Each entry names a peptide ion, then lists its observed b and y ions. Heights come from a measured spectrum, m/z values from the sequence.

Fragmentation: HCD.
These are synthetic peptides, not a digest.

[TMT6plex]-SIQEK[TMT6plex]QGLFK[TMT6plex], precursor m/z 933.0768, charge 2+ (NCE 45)
317.20	100	b1
376.28	57	y1
430.29	44	b2
523.34	25	y2
558.34	41	b3
615.37	13	b7++
636.43	7	y3
687.39	26	b4
693.45	15	y4
1044.65	13	b5
1172.70	10	b6
1229.73	10	b7

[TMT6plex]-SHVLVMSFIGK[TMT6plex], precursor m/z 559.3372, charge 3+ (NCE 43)
227.63	14	b2++
277.17	55	b3++
317.20	8	b1
333.71	53	b4++
376.28	13	y1
383.24	17	b5++
433.30	90	y2
454.26	100	b2
456.26	2	y6++
546.38	36	y3
553.33	72	b3
666.41	32	b4
693.45	10	y4
765.48	10	b5
780.48	11	y5
896.52	2	b6
911.52	4	y6

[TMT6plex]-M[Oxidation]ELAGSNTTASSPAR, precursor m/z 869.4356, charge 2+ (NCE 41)
175.12	100	y1
246.16	5	y2
343.21	57	y3
377.21	14	b1
430.24	30	y4
506.25	17	b2
517.27	26	y5
588.31	36	y6
619.33	10	b3
689.36	30	y7
690.37	21	b4
747.39	7	b5
790.41	14	y8
834.42	8	b6
904.45	24	y9
948.47	7	b7
991.48	14	y10
1048.50	51	y11
1049.51	29	b8
1119.54	58	y12
1232.62	42	y13
1361.67	29	y14

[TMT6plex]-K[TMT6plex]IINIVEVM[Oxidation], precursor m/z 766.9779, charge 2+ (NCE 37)
166.05	28	y1
265.12	13	y2
464.32	82	b4++
520.87	81	b5++
570.40	63	b6++
587.43	11	b1
634.92	100	b7++
684.45	8	b8++
700.51	8	b2
813.60	8	b3
927.64	29	b4
1040.72	18	b5
1139.79	11	b6
1268.83	11	b7
1367.90	1	b8

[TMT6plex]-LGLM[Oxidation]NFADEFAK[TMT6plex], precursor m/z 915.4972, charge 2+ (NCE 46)
343.25	65	b1
376.28	50	y1
400.28	100	b2
447.31	32	y2
513.36	51	b3
594.38	22	y3
660.40	3	b4
723.42	21	y4
774.44	3	b5
838.45	10	y5
909.49	6	y6
1056.56	3	y7
1170.60	2	y8

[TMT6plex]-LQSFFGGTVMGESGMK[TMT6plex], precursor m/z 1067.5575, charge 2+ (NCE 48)
343.25	100	b1
376.28	35	y1
471.31	80	b2
507.32	10	y2
558.34	54	b3
564.34	11	y3
651.37	14	y4
705.41	23	b4
837.43	5	y6
852.48	9	b5
909.50	8	b6
966.52	8	b7
968.47	4	y7

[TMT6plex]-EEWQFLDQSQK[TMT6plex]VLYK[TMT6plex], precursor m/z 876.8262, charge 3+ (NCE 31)
359.21	11	b1
376.28	44	y1
488.26	22	b2
539.34	22	y2
652.42	22	y3
662.42	22	y7++
726.45	100	y8++
751.49	11	y4
783.97	22	y9++
802.39	11	b4
840.51	22	y10++
914.04	11	y11++
939.49	33	b11++
989.03	22	b12++
1045.57	33	b13++
1062.55	11	b6
1071.11	33	y13++
1127.10	22	b14++
1135.63	22	y14++
1177.57	56	b7

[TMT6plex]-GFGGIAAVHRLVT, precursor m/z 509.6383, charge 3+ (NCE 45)
110.07	15	H immonium
120.07	3	y1
287.19	8	b1
313.19	6	y5++
434.26	12	b2
488.32	7	y4
491.28	29	b3
520.30	21	b9++
548.30	100	b4
598.35	2	b10++
625.38	18	y5
661.39	33	b5
704.42	3	b12++
724.45	8	y6
732.42	16	b6
795.48	9	y7
803.46	6	b7
866.52	6	y8
902.53	1	b8

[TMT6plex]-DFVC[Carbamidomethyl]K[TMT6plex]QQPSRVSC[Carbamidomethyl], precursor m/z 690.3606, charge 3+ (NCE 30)
179.05	25	y1
266.08	21	y2
345.20	40	b1
365.15	2	y3
492.27	15	b2
521.25	4	y4
554.81	20	b5++
591.33	14	b3
618.84	33	b6++
682.87	100	b7++
705.33	40	y6
731.40	2	b8++
739.87	15	y10++
751.36	4	b4
774.92	7	b9++
789.41	8	y11++
833.39	6	y7
852.97	2	b10++
862.94	30	y12++
946.02	2	b12++
961.45	6	y8